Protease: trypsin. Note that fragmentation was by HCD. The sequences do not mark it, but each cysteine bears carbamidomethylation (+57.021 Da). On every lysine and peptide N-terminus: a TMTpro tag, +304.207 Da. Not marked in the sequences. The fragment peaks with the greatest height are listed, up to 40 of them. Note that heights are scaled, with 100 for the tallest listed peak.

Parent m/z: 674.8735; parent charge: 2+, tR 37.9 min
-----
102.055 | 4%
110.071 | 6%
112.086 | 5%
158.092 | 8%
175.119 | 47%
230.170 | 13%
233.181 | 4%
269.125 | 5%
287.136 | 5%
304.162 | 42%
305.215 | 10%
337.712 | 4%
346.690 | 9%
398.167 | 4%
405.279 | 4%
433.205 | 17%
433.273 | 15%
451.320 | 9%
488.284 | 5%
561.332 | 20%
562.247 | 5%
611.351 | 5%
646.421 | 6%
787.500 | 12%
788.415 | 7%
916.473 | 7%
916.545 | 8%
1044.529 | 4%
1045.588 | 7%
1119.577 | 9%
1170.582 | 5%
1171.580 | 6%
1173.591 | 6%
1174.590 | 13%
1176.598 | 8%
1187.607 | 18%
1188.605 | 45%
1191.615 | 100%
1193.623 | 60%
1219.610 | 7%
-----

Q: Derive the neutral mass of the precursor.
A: 1347.732 Da, from (m/z − 1.00728) × 2.

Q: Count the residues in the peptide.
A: The peptide is 8 residues long.

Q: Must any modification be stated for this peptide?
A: No modification to report.

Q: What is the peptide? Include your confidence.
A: QQLLEEER, probability 99%

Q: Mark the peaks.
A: {"imm. E": 102.06, "imm. R-NH3": 112.09, "y1-NH3": 158.09, "y1": 175.12, "y2-NH3": 287.14, "y2": 304.16, "whole tag": 305.22, "a1": 405.28, "y3": 433.21, "b1": 433.27, "b2": 561.33, "y4": 562.25, "a3": 646.42, "b4": 787.50, "y6": 788.42, "y7": 916.47, "b5": 916.55, "b6": 1045.59}

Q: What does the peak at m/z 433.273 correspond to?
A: m/z 433.273 is b1: the first residue (Q), charge 1+.